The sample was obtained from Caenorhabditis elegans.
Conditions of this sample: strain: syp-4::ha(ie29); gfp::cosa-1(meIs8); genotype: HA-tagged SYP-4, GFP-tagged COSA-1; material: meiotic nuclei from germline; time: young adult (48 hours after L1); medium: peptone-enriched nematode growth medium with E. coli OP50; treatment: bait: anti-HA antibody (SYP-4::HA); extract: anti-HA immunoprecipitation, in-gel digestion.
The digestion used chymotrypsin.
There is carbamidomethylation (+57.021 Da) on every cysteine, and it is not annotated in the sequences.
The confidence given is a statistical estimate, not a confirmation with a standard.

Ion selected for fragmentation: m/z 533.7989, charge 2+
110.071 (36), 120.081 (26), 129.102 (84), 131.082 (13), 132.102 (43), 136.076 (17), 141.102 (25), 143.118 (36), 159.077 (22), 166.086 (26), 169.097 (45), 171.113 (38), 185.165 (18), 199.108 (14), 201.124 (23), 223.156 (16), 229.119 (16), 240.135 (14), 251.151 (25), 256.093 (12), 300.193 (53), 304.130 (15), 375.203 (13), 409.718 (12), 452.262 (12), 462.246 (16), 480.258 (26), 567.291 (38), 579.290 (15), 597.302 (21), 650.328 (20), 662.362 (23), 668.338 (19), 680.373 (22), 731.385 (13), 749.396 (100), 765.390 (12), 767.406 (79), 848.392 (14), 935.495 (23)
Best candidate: VAATHSLSPAL 99%
Calculated mass: 1065.5819 Da | Precursor mass error: +1.3 ppm | Intensity explained: 59% | Bond coverage: 6 of 10 | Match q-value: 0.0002 | Protein match: Probable voltage-dependent anion-selective channel (vdac-1, Q21752) | Organism: Caenorhabditis elegans | Precursor neutral mass: 1065.583 Da | Peptide ends: one end was not made by the enzyme
Peaks accounted for:
- immonium H, 110.07
- y(1), 132.10
- internal-PA-CO, 141.10
- a(2), 143.12
- internal-PA, 169.10
- b(2), 171.11
- internal-SL, 201.12
- y(3), 300.19
- b(8)-H2O^2+, 375.20
- a(5), 452.26
- b(5)-H2O, 462.25
- b(5), 480.26
- b(6), 567.29
- b(7)-H2O, 662.36
- b(7), 680.37
- b(8)-H2O, 749.40
- b(8), 767.41
- b(10), 935.50